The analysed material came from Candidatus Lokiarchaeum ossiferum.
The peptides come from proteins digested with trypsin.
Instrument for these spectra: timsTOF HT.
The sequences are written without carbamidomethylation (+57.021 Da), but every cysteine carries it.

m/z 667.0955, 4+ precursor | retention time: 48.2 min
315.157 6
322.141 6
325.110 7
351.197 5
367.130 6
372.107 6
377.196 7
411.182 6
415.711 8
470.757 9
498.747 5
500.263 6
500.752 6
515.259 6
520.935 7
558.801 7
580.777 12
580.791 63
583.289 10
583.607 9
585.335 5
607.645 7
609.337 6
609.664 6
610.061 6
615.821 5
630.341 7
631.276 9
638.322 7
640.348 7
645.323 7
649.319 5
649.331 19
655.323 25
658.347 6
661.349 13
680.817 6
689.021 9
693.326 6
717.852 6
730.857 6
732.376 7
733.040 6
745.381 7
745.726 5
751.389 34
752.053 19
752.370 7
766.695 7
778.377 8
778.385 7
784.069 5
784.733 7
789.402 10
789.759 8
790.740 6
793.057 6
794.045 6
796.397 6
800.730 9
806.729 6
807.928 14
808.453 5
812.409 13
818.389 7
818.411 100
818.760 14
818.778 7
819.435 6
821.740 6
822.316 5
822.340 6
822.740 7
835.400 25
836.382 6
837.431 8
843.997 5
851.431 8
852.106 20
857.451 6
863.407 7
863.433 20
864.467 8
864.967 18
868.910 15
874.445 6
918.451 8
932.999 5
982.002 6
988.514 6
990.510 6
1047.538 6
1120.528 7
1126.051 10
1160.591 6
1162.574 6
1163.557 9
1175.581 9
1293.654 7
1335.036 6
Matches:
1) LVSNGTDNHLILIDMRPDGLTGEGK (confidence 90%)
Modifications: none
Theoretical neutral mass: 2664.3541 Da
Precursor error: -0.5 ppm
Bonds covered: 11 of 24
Source protein: Serine hydroxymethyltransferase (glyA, A0ABY6HW69)
Protein's organism: Candidatus Lokiarchaeum
Precursor neutral mass: 2664.353 Da
Order not shown by the fragments: N4-G5, D7-N8, L12-D14, M15-D18, G19-K25
Peaks accounted for:
580.791  y11²⁺
630.341  b12-H2O²⁺
661.349  y7
732.376  y20³⁺
751.389  y14²⁺
789.402  y22³⁺
807.928  y15²⁺
818.411  y23³⁺
851.431  y24³⁺
864.467  y16²⁺
932.999  y17²⁺
1047.538  y19²⁺
1160.591  y11